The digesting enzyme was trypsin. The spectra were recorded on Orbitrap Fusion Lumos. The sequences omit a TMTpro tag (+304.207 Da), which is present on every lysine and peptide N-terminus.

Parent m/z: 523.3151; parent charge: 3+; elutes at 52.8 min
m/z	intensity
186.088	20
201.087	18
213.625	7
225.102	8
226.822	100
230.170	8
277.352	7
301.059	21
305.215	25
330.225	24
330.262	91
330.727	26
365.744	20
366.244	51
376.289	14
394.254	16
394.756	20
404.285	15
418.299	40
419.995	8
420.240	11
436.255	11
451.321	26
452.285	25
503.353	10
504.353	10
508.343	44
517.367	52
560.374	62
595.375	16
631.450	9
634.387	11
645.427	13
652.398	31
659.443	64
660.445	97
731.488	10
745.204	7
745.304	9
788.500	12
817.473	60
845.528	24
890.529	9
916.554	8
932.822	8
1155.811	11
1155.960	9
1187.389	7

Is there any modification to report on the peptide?
Nope.

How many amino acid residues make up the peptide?
It has 10 residues.

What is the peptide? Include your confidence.
LVQGDVGSGK
Confidence: 0.99
Close rivals: -

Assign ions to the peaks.
  305.215 tag ion
  418.299 b1
  451.321 y1
  508.343 y2
  517.367 b2
  595.375 y3
  634.387 y4-H2O
  645.427 b3
  652.398 y4
  817.473 b5

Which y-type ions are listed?
y1, y2, y3 and y4.

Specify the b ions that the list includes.
b1, b2, b3 and b5.

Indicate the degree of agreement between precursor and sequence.
The mass error is +0.5 ppm, as the calculated m/z is 523.3148.